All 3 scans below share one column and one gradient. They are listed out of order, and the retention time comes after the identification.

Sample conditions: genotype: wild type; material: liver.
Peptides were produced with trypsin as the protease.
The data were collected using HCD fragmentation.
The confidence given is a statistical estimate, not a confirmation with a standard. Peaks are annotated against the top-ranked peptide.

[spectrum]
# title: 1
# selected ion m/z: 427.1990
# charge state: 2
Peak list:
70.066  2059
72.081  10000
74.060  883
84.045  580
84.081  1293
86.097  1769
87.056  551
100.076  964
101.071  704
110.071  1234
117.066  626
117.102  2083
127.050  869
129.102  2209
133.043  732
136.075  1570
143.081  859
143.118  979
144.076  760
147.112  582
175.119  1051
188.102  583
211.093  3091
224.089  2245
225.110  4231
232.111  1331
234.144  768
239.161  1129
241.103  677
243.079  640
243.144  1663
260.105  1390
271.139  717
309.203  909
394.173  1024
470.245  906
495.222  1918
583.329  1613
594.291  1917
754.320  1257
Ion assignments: 147.112 [y1]; 234.144 [y2]; 394.173 [y3]; 495.222 [y4]; 594.291 [y5]; 754.320 [y6]; 260.105 [b2]; 129.102 [y1-H2O]; 232.111 [a2]; 72.081 [immonium V]; 74.060 [immonium T]; 84.081 [immonium K-NH3]; 133.043 [immonium C(cam)]
Shortlist: {"VC[+57.0215]VTC[+57.0215]SK": "99%"}
Elution time: 17.6 minutes

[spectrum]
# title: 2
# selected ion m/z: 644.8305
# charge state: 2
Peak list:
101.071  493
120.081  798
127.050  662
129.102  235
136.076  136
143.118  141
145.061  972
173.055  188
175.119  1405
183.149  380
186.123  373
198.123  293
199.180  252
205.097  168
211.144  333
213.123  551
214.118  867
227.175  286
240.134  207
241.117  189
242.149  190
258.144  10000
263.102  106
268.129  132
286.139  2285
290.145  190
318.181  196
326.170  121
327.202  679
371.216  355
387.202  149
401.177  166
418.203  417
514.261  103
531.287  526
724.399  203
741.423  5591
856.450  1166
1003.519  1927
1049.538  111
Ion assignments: 175.119 [y1]; 290.145 [y2]; 418.203 [y3]; 531.287 [y4]; 741.423 [y6]; 371.216 [y6²⁺]; 856.450 [y7]; 1003.519 [y8]; 173.055 [b1]; 286.139 [b2]; 401.177 [y3-NH3]; 514.261 [y4-NH3]; 724.399 [y6-NH3]; 268.129 [b2-H2O]; 145.061 [a1]; 258.144 [a2]; 183.149 [internal-PI-CO]; 199.180 [internal-II-CO]; 211.144 [internal-PI]; 227.175 [internal-II]; 242.149 [internal-IQ]; 263.102 [internal-FD]; 326.170 [internal-DPI]; 101.071 [immonium Q]; 120.081 [immonium F]
Shortlist: {"[+57.0215]-DLFDPIIQDR": "85%"}
Elution time: 48.2 minutes

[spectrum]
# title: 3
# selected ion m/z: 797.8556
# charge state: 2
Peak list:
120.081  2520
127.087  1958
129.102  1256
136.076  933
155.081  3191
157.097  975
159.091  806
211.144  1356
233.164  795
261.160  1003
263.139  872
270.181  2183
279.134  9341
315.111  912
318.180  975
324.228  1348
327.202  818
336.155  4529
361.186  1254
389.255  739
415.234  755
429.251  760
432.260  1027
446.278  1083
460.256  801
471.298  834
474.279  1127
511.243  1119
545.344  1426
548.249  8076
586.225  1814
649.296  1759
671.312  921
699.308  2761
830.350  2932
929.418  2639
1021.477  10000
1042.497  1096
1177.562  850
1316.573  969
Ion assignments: 279.134 [y2]; 336.155 [y3]; 586.225 [b5]; 699.308 [b6]; 830.350 [b7]; 929.418 [b8]; 1042.497 [b9]; 1316.573 [b12]; 671.312 [a6]; 270.181 [internal-VLG]; 315.111 [internal-C[+57.0215]GP]; 120.081 [immonium F]; 136.076 [immonium Y]
Shortlist: {"FDEHGIMVLGC[+57.0215]GPY": "99%"}
Elution time: 48.7 minutes